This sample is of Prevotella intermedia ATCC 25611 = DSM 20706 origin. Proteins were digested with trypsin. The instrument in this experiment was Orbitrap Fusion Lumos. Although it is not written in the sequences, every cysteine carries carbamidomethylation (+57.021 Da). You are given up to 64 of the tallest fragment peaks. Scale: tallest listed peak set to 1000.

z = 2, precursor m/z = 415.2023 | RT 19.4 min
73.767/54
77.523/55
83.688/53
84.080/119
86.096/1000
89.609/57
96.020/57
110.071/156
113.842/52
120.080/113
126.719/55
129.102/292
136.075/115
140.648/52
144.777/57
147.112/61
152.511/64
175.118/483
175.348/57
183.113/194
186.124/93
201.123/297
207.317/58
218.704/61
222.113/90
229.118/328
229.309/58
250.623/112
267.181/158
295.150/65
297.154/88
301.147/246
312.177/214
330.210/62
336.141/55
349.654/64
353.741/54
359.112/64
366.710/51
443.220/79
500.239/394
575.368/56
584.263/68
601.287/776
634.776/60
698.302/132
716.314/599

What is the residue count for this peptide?
7 residues.

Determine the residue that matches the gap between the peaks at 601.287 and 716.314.
Here the gap is 115.027, a match for aspartate (D) with its residue mass of 115.027.

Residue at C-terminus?
Arginine (R)

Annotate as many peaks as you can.
175.118 [y1 +R], 312.177 [y2 +H], 443.220 [y3 +M], 500.239 [y4 +G], 250.623 [y4 2+], 601.287 [y5 +T], 301.147 [y5 2+], 716.314 [y6 +D], 229.118 [b2 +LD], 295.150 [y2-NH3], 584.263 [y5-NH3], 698.302 [y6-H2O], 349.654 [y6-H2O 2+], 201.123 [a2], 86.096 [immonium L/I], 110.071 [immonium H]

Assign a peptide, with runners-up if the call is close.
- LDTGMHR - high

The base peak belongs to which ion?
m/z 86.096: immonium L/I, the immonium ion of leucine or isoleucine.

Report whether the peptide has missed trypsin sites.
Missed sites: 0.

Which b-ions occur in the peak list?
b2.